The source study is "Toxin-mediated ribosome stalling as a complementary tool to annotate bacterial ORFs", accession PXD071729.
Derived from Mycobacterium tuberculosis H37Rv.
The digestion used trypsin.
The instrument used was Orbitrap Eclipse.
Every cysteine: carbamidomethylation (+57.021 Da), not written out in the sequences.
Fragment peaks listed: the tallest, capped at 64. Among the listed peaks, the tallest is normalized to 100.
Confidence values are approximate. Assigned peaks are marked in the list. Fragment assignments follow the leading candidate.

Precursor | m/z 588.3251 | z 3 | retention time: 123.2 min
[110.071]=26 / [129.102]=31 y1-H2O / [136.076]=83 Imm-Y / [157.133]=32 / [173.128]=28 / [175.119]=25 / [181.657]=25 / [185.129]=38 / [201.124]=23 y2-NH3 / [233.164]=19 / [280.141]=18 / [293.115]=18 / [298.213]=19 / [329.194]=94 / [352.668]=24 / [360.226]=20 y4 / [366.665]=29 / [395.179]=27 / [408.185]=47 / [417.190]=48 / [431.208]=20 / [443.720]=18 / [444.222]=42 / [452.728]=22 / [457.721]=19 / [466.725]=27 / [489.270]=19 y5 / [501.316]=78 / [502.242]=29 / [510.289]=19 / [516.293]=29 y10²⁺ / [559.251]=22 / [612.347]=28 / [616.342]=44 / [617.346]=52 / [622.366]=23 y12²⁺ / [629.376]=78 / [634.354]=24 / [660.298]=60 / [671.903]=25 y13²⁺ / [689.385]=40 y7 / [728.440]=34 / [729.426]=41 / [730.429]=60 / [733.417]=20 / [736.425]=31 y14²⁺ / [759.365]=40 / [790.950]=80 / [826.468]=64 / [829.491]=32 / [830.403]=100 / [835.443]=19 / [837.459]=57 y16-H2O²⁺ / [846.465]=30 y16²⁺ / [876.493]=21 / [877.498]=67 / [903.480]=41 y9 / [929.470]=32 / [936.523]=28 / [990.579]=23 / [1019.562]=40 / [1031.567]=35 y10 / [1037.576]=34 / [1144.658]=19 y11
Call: AGYEVVLKDVSLEAAAK (secure, 99%)
Mods: none; Calculated monoisotopic mass: 1761.9513 Da; Bonds covered: 10 of 16; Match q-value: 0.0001; Protein match: Probable fatty oxidation protein FadB (fadB, O53872); Protein positions: 347-363; Organism: Mycobacterium tuberculosis; Precursor neutral mass: 1761.953 Da; Order not fixed by the main ion series: G2-Y3, D9-V10, S11-L12, A14-K17
Likely co-fragmented peptide: AAHWEHTVAVTDDGPR, 3+, precursor 587.95. Ions: 175.119 -> y1, 280.141 -> b3, 329.194 -> y3, 444.222 -> y4, 559.251 -> y5, 660.298 -> y6, 759.365 -> y7, 830.403 -> y8, 929.470 -> y9